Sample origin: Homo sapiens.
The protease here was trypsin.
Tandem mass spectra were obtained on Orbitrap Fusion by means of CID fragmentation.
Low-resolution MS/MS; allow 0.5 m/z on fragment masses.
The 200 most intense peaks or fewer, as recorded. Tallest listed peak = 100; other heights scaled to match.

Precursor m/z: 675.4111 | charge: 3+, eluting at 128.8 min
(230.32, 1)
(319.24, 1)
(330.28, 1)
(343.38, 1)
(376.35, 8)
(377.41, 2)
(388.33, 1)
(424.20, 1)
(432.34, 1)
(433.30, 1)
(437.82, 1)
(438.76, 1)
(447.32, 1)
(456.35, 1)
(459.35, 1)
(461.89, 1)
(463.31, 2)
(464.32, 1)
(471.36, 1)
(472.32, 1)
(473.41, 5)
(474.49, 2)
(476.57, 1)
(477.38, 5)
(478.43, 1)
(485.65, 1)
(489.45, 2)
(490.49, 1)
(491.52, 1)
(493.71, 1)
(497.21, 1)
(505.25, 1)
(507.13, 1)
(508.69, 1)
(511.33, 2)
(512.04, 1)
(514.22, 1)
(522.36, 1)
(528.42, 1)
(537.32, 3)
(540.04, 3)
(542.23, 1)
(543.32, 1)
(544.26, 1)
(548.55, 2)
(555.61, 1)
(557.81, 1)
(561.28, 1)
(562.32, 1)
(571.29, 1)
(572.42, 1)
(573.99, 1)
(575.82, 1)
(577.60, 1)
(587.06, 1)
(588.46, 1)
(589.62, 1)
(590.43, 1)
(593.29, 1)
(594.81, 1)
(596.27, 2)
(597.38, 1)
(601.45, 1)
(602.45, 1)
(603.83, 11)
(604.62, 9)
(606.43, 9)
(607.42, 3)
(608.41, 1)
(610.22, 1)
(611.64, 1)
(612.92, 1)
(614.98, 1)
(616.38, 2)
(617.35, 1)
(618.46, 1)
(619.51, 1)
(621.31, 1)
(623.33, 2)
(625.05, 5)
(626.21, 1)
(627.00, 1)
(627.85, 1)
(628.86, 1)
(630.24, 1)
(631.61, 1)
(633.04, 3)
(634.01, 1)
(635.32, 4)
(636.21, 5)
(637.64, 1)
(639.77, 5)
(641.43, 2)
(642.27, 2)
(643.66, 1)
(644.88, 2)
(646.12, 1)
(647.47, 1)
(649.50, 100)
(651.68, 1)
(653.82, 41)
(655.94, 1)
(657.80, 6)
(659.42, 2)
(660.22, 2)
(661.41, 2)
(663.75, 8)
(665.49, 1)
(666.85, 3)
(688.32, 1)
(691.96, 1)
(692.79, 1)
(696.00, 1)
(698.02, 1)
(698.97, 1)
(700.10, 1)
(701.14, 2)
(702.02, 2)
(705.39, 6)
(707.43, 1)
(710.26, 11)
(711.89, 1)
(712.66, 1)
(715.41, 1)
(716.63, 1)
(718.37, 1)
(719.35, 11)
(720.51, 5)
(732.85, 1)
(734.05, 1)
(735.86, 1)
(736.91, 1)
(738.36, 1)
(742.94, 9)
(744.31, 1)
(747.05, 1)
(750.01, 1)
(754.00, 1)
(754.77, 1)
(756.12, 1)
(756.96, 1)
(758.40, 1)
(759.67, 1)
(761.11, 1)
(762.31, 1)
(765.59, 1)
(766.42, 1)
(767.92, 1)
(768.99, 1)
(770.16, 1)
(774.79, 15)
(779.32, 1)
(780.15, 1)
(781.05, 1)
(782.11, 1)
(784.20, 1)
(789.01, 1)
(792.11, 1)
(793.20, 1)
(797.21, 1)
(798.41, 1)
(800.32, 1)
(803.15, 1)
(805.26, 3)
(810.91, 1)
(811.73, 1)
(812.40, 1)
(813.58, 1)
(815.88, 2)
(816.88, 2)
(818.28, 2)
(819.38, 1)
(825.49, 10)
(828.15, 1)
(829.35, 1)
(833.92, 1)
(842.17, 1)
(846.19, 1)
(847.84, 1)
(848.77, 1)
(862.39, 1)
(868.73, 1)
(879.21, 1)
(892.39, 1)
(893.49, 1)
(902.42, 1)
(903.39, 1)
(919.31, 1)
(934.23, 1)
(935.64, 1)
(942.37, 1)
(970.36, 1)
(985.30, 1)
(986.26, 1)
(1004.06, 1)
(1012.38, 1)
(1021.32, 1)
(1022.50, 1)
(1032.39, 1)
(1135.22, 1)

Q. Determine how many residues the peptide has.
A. Residues: 14.

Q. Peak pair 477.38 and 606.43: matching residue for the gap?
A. Gap 129.05: glutamate (E), residue mass 129.04.

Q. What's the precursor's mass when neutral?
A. 2023.211 Da = 3 × (m/z − 1.00728).

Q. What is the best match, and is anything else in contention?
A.
1. [TMT6plex]-LHLLSVEGQVIETK[TMT6plex] (0.99)

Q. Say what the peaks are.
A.
y1 376.35
y2 477.38
y3 606.43
y4 719.35
b8++ 540.04
b9++ 603.83
b10++ 653.82
b11++ 710.26
b12++ 774.79
y1 isotope 377.41
y2 isotope 478.43
y3 isotope 607.42
y4 isotope 720.51

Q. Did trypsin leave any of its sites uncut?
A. Zero missed sites.

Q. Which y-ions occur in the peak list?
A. y1, y2, y3 and y4.

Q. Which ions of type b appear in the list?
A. b8, b9, b10, b11 and b12.